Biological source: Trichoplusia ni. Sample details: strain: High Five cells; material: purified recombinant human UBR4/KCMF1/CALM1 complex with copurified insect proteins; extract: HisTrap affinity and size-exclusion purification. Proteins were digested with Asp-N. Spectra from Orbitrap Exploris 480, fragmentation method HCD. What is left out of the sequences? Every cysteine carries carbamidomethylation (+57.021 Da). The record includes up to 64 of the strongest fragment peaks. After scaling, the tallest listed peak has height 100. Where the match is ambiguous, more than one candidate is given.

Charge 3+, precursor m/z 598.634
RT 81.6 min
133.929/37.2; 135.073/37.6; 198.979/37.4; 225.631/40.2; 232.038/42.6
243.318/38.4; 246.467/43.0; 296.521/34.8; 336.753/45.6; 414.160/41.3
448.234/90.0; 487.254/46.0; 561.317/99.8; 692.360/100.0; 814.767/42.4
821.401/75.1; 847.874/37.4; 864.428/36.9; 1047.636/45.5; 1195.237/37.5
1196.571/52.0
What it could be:
1. DTRKTLEEEMLCRI (confidence 90%)
Modifications: only the fixed ones | Matched intensity: 39% | Bond coverage: 4 of 13
Ions assigned: y3 448.23; b8 2+ 487.25; y4 561.32; y5 692.36; y6 821.40